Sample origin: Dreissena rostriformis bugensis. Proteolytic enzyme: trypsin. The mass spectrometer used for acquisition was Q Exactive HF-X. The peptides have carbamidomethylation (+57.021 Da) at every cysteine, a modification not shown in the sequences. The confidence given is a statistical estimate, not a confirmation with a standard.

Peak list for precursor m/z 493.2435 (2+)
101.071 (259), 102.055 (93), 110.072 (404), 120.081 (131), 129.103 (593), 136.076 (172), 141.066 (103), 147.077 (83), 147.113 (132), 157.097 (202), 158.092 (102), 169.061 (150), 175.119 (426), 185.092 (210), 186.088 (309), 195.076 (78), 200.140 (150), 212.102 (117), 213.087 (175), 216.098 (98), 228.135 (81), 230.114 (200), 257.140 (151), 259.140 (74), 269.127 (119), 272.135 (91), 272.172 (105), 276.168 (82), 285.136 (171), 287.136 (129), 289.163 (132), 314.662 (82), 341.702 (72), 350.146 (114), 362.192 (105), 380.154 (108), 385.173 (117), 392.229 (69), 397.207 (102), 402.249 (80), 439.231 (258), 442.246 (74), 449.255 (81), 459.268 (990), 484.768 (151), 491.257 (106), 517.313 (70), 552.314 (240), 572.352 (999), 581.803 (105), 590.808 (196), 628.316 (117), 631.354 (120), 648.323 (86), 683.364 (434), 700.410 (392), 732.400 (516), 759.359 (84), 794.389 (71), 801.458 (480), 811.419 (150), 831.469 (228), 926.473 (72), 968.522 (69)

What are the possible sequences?
SSQMIYTR, 0.99

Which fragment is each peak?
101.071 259 Q immonium
102.055 93 unknown
110.072 404 unknown
120.081 131 unknown
129.103 593 unknown
136.076 172 Y immonium
141.066 103 unknown
147.077 83 a2
147.113 132 unknown
157.097 202 unknown
158.092 102 y1-NH3
169.061 150 unknown
175.119 426 y1
185.092 210 unknown
186.088 309 unknown
195.076 78 unknown
200.140 150 unknown
212.102 117 unknown
213.087 175 unknown
216.098 98 unknown
228.135 81 unknown
230.114 200 unknown
257.140 151 unknown
259.140 74 y2-NH3
269.127 119 unknown
272.135 91 unknown
272.172 105 unknown
276.168 82 y2
285.136 171 unknown
287.136 129 unknown
289.163 132 unknown
314.662 82 unknown
341.702 72 unknown
350.146 114 unknown
362.192 105 unknown
380.154 108 unknown
385.173 117 unknown
392.229 69 unknown
397.207 102 y6-H2O^2+
402.249 80 unknown
439.231 258 y3
442.246 74 unknown
449.255 81 unknown
459.268 990 unknown
484.768 151 unknown
491.257 106 unknown
517.313 70 unknown
552.314 240 y4
572.352 999 unknown
581.803 105 unknown
590.808 196 unknown
628.316 117 unknown
631.354 120 unknown
648.323 86 unknown
683.364 434 y5
700.410 392 unknown
732.400 516 unknown
759.359 84 unknown
794.389 71 y6-NH3
801.458 480 unknown
811.419 150 y6
831.469 228 unknown
926.473 72 unknown
968.522 69 unknown